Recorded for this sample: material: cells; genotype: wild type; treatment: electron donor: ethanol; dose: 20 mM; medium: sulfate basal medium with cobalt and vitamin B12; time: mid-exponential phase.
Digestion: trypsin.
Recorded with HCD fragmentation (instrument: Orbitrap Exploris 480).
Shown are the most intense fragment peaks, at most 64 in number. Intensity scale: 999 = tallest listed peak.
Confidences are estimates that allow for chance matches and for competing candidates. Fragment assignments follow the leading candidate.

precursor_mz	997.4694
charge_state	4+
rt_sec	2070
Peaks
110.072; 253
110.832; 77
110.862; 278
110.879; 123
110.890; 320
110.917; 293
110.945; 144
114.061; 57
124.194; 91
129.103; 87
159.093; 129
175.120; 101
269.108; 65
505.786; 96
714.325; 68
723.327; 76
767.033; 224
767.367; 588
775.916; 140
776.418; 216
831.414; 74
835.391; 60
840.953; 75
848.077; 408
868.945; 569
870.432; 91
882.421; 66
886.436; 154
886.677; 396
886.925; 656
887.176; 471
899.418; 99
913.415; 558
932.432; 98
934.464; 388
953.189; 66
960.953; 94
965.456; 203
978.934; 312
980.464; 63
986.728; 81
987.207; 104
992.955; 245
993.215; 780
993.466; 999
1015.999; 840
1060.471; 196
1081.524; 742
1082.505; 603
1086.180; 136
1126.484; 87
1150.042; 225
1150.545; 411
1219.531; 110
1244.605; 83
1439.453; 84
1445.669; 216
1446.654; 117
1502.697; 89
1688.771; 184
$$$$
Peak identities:
175.120	y1 +R
505.786	y9++
775.916	y14++
868.945	y16++ +GE
934.464	y17++ +M
1015.999	y18++ +Y
1081.524	y19++ +M
1150.042	y20++ +H
767.033	y20+++
848.077	y22+++ +GW
1445.669	b13
723.327	b13++
1502.697	b14 +G
1688.771	b15 +W
913.415	b16++ +H
978.934	b17++ +M
1060.471	b18++ +Y
831.414	y15-H2O++
714.325	b6-H2O
992.955	precursor-H2O++++
993.215	precursor-NH3++++
269.108	int(HM)
110.072	imm. H
159.093	imm. W
767.367	y20+++ isotope
776.418	y14++ isotope
993.466	precursor-NH3++++ isotope
1150.545	y20++ isotope
Putative peptide: ETVDMRPVETTADGWHMYMGEVQPSEAGRFGFTVR
How sure: 90%
PTMs: none | Monoisotopic mass: 3985.8186 Da | Matched intensity: 63% | Backbone bonds with an ion: 10 of 34 | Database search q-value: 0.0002 | Protein: Alpha-glucan phosphorylase (C3Y92_19675, A0A4P6HPV6) | Protein positions: 799-833 | Measured neutral mass: 3985.848 Da | Stretches of unproven order: E1-D13, G20-E21, V22-E26, A27-V34